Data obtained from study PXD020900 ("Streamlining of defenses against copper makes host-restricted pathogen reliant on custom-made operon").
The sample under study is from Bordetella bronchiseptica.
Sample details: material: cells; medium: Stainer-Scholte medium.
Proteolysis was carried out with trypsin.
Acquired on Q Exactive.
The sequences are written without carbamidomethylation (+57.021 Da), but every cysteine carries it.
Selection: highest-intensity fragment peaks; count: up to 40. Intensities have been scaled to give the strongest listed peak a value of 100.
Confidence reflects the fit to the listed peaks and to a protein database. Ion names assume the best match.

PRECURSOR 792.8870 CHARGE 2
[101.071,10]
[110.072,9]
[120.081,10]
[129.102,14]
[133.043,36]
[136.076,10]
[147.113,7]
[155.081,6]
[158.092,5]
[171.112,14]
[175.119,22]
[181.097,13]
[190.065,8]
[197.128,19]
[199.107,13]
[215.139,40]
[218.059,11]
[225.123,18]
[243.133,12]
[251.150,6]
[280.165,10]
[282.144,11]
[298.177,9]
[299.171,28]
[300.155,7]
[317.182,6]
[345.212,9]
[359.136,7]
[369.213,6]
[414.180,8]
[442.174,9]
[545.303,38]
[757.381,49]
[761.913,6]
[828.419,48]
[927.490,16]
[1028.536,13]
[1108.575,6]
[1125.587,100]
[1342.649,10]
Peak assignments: 1125.587 y_11 | 757.381 y_7 | 828.419 y_8 | 215.139 a_2 | 545.303 y_5 | 133.043 imm C(cam) | 175.119 y_1 | 225.123 b_2-H2O | 927.490 y_9 | 171.112 internal IG | 1028.536 y_10 | 181.097 internal PT-H2O | 199.107 internal PT | 243.133 b_2 | 218.059 internal GC | 282.144 b_3-H2O | 1342.649 y_13 | 280.165 internal PTV-H2O | 442.174 b_4-H2O | 298.177 internal PTV | 190.065 internal GC-CO | 300.155 b_3 | 359.136 internal CPT | 369.213 internal PTVA | 158.092 y_1-NH3
Leading candidate: EIGCPTVAPDLGAER
Confidence: confident
Also possible: nothing close
Modified residues: only the fixed ones | Calculated monoisotopic mass: 1583.7614 Da | Precursor error: -1.2 ppm | Explained intensity: 77% | Bond coverage: 9 of 14